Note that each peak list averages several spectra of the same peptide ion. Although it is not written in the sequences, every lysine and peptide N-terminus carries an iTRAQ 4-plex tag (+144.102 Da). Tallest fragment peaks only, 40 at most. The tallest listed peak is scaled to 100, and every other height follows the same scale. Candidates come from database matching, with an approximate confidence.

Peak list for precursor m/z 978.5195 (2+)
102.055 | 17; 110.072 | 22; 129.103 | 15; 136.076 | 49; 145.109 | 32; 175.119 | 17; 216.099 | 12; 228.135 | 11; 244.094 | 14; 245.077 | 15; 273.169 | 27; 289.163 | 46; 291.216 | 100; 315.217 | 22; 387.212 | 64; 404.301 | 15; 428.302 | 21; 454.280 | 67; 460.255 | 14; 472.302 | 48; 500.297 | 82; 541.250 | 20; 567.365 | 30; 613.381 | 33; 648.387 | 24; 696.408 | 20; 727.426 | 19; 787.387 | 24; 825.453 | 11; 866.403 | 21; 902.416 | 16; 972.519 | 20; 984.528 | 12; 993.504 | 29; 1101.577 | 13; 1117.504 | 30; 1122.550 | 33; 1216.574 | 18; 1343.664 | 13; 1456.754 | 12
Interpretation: QNILNQEFEELYK (confidence 99%)
Modified residues: only the fixed ones; Molecular formula: C83[13C]6H138N20[15N]2O27; Share of listed intensity explained: 60%; Bonds covered: 11 of 12
Fragment annotation: 102.055 imm E, 136.076 imm Y, 145.109 intact tag, 228.135 int(NI), 273.169 b1, 291.216 y1, 387.212 b2, 454.280 y2, 472.302 a3, 500.297 b3, 567.365 y3, 613.381 b4, 696.408 y4, 727.426 b5, 825.453 y5, 972.519 y6, 984.528 b7, 1343.664 y9, 1456.754 y10

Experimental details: The sample under study is from Plasmodium falciparum. Fragmented by HCD.